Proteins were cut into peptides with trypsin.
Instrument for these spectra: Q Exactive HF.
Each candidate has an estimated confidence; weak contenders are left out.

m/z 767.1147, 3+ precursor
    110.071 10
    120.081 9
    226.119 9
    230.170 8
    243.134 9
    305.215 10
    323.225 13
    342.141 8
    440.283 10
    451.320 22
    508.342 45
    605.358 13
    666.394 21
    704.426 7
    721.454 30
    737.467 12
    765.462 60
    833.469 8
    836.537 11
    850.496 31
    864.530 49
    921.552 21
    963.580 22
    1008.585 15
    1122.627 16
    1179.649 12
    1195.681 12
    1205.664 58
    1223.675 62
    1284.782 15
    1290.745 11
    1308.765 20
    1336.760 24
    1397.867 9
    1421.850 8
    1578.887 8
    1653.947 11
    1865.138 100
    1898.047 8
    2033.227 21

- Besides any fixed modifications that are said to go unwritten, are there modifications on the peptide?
  Yes. The peptide carries the following: a TMTpro tag on K19.

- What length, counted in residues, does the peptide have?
  It contains 19 residues.

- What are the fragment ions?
  1223.675: b12, 765.462: b7, 1205.664: b12-H2O, 864.530: b8, 508.342: y2, 850.496: y5, 721.454: y4, 1336.760: b13, 963.580: y6, 451.320: y1, 921.552: b9, 666.394: b6, 1308.765: a13, 1122.627: b11, 1008.585: b10, 605.358: y3-NH3, 1195.681: a12, 737.467: a7, 836.537: a8, 305.215: whole tag, 243.134: internal-IE, 833.469: y5-NH3, 1578.887: b15, 704.426: y4-NH3

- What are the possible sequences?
  DRLPLAVVGSNTIIEVNGK(+304.21), very high

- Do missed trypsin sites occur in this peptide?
  Number missed: 1, directly after R2.

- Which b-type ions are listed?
  b6, b7, b8, b9, b10, b11, b12, b13 and b15.

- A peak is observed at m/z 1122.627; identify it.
  The peak at m/z 1122.627 is assigned to b11, which represents the first 11 residues (DRLPLAVVGSN), charge 1+.